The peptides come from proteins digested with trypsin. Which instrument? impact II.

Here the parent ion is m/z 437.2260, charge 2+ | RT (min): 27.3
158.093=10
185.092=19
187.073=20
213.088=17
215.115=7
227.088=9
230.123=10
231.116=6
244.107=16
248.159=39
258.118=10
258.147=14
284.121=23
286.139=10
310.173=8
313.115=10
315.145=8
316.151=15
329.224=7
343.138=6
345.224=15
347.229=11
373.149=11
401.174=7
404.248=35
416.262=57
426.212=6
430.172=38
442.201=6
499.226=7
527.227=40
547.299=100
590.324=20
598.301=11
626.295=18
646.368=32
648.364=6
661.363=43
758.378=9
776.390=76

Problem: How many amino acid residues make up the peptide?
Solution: 8 amino acid residues.

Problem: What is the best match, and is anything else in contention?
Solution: PDAWGVTK, probability 99%

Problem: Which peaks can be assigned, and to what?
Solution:
776.390  y7+
661.363  y6+
527.227  b5+
248.159  y2+
430.172  int DAWG
404.248  y4+
284.121  b3+
590.324  y5+
185.092  a2+
626.295  b6+
213.088  b2+
244.107  int WG
373.149  int DAW
347.229  y3+
758.378  y7-H2O+
315.145  int AWG
499.226  a5+
329.224  y3-H2O+

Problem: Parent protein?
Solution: Betaine--homocysteine S-methyltransferase 1 (Bhmt, O09171), residues 370 to 377; number of other genes with the same peptide: 1.

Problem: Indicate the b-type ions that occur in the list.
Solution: b2, b3, b5 and b6.

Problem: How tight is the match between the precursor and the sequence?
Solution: By calculation the m/z is 437.2269, which means an error of -2.0 ppm.